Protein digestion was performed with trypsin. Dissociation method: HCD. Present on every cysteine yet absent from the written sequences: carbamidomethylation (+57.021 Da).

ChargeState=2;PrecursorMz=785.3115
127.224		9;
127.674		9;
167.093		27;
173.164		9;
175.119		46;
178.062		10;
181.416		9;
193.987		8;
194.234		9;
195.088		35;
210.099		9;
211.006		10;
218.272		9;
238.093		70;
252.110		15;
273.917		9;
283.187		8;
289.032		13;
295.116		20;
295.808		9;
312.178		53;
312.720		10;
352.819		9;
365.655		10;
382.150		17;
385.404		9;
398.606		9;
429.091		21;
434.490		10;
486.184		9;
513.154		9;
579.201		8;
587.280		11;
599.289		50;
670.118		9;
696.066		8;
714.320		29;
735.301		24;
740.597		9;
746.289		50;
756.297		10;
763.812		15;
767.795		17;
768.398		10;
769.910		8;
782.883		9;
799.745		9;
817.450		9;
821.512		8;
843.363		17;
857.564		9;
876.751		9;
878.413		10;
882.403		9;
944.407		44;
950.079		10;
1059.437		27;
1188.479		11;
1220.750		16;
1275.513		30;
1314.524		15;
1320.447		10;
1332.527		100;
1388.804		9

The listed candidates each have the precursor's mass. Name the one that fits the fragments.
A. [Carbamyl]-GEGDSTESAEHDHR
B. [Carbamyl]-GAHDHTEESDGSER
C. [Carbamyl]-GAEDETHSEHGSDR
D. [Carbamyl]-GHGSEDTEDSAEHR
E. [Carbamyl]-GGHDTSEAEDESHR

Select D ([Carbamyl]-GHGSEDTEDSAEHR). Matched ions (b and y): 3 for A, 2 for B, 2 for C, 14 for D and 7 for E.

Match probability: 0.99
Fragment annotation: 1332.53 = y12, 238.09 = b2, 312.18 = y2, 599.29 = y5, 175.12 = y1, 944.41 = y8, 195.09 = internal-HG, 1275.51 = y11, 714.32 = y6, 1059.44 = y9, 167.09 = internal-HG-CO, 735.30 = y13^2, 295.12 = b3, 382.15 = b4, 843.36 = y7, 1314.52 = y12-H2O, 1188.48 = y10, 210.10 = a2